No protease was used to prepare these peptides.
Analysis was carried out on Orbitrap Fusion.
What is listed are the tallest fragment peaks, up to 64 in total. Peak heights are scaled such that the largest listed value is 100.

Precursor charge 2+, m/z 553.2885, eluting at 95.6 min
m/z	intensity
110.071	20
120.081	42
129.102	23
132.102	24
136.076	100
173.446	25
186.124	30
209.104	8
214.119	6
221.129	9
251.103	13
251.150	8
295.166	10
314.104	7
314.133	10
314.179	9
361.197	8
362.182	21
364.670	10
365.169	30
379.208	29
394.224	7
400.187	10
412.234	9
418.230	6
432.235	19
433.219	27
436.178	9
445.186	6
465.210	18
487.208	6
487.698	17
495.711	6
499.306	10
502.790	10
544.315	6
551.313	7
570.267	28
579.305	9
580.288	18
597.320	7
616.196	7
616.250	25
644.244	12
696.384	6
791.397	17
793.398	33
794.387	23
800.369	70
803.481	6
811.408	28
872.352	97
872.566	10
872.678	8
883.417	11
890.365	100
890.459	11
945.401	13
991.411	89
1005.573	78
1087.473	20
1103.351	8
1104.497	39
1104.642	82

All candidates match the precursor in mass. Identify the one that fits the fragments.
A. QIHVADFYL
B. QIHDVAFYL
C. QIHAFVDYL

Final answer: C, QIHAFVDYL.

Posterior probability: 0.99
What each peak is: y1 +L at 132.102 | y2 +Y at 295.166 | b3 +QIH at 379.208 | b5 +AF at 597.320 | b6 +V at 696.384 | b7 +D at 811.408 | b3-H2O at 361.197 | b3-NH3 at 362.182 | b4-H2O at 432.235 | b4-NH3 at 433.219 | b5-H2O at 579.305 | b5-NH3 at 580.288 | b7-H2O at 793.398 | b7-NH3 at 794.387 | imm H at 110.071 | imm F at 120.081 | imm Y at 136.076